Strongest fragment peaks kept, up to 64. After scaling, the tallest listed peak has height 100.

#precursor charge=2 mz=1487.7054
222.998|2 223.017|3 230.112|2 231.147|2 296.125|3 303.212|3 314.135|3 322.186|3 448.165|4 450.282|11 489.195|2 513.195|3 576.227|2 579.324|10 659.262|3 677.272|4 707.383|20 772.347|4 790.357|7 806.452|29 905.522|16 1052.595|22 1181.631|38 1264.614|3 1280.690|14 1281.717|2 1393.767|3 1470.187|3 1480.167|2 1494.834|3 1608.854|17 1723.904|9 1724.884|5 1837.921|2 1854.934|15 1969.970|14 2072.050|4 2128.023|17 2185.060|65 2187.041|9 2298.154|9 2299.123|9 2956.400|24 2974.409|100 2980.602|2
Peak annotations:
mz,ion
303.21,y2 +RK
450.28,y3 +F
579.32,y4 +E
707.38,y5 +Q
806.45,y6 +V
905.52,y7 +V
1052.60,y8 +F
1181.63,y9 +E
1280.69,y10 +V
1393.77,y11 +L
1494.83,y12 +T
1608.85,y13 +N
1723.90,y14 +D
1854.93,y15 +M
1969.97,y16 +D
2128.02,y18 +GT
2185.06,y19 +G
2298.15,y20 +L
448.17,b5
677.27,b7 +TQ
790.36,b8 +L
1837.92,y15-NH3
659.26,b7-H2O
772.35,b8-H2O
2974.41,p
230.11,int TQ
Peptide: STSGDTQLGGTDMDNTLVEFVVQEFRK
Estimated confidence: 98%
Molecular formula: C126H200N34O47S; Theoretical neutral mass: 2973.4026 Da; Share of listed intensity explained: 84%; Protein's organism: Nitrososphaera viennensis

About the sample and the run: The sample originates from Nitrososphaera viennensis EN76. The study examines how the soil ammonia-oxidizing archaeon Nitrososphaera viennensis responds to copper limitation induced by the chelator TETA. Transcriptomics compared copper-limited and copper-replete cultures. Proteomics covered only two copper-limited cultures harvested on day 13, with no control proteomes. Conditions of this sample: strain: EN76; material: cells; treatment: copper limitation (TETA chelator); time: 13 days; extract: TRIzol protein extract. Proteins were cut into peptides with trypsin. The spectra were recorded on Q Exactive Plus. Where isotope peaks gave a fragment's charge, it was converted to its singly charged m/z.